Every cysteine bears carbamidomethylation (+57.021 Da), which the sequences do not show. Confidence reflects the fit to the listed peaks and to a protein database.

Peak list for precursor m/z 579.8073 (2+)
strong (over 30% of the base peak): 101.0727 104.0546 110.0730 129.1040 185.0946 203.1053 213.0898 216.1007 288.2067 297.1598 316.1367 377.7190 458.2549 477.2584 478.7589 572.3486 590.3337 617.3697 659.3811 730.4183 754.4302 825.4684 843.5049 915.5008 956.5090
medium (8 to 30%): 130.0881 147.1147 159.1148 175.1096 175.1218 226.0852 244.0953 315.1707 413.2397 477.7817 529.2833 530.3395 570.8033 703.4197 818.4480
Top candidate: TTMAHSLELR, probability 99%
Elemental formula: C48H83N15O16S
Theoretical neutral mass: 1157.5863 Da
Precursor error: +11.9 ppm
Matched intensity: 46%
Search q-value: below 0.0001
Protein: asparagine synthase (glutamine-hydrolyzing) (asnB, A0AAW8RFJ6)
Residues: 489-498
Observed mass: 1157.600 Da
Annotated peaks:
| m/z | ion |
|---|---|
| 104.05 | imm M |
| 110.07 | imm H |
| 175.11 | a2 |
| 175.12 | y1 |
| 185.09 | b2-18 |
| 203.11 | b2 |
| 288.21 | y2 |
| 316.14 | b3-18 |
| 377.72 | y6^2 |
| 413.24 | y7^2 |
| 478.76 | y8^2 |
| 529.28 | y9^2 |
| 530.34 | y4 |
| 570.80 | precursor-18^2 |
| 617.37 | y5 |
| 754.43 | y6 |
| 825.47 | y7 |
| 956.51 | y8 |
Likely interfering peptide: VSQLASPQSLK/2 at m/z 579.34, with y1 147.11, b3 315.17, y5 572.35, y6 659.38, y7 730.42, y8 843.50

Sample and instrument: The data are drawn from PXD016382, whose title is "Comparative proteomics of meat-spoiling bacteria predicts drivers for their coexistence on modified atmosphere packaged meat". Experimental condition: material: bacterial cells; medium: meat simulation medium; time: exponential growth phase. Proteins were cut into peptides with trypsin. The mass spectrometer used was Q Exactive HF-X, with HCD as the fragmentation method.